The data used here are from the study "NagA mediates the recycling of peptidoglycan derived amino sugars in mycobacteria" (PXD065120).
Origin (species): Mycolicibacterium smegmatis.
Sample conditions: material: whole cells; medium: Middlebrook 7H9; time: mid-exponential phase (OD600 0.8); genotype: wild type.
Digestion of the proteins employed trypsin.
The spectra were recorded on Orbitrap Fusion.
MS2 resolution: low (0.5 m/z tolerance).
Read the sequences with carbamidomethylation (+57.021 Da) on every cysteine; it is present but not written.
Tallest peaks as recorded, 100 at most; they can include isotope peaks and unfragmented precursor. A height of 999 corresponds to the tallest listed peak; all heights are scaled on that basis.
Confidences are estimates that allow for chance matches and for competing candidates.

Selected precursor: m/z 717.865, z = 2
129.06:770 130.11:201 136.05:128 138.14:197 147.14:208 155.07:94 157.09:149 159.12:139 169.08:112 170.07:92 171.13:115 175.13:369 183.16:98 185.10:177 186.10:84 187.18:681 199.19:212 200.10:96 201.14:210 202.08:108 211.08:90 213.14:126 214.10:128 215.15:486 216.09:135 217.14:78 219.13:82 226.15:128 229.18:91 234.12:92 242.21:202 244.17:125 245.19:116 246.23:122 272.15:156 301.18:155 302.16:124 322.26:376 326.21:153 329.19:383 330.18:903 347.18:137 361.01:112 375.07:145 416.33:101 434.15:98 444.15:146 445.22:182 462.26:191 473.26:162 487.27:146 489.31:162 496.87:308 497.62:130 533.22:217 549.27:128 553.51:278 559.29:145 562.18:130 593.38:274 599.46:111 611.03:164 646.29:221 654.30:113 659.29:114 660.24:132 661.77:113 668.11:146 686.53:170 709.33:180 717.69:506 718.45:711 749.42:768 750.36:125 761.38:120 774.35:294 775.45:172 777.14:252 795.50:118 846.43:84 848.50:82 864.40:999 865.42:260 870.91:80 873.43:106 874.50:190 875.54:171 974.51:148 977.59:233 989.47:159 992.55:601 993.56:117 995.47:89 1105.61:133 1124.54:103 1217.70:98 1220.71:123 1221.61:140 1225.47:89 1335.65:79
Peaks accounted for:
175.13  y1
322.26  y2
593.38  y5
749.42  y7
864.40  y8
992.55  y9
496.87  y9++
1105.61  y10
1220.71  y11
611.03  y11++
215.15  b2
330.18  b3
846.43  y8-H2O
974.51  y9-H2O
187.18  a2
750.36  y7 iso1
865.42  y8 iso1
993.56  y9 iso1
Leading candidate: DVDLKDGVAAEFR
P(correct): 99%
Runners-up: nothing close
Modified residues: none
Molecular formula: C62H99N17O22
Matched intensity: 34%
Cleavages seen: 8 of 12
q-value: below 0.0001
From protein: Uncharacterized protein (MSMEI_1229, I7F7Z3)
Species: Mycolicibacterium smegmatis
Precursor neutral mass: 1433.715 Da
Order taken from the database: D1-V2, G7-V8, A9-E11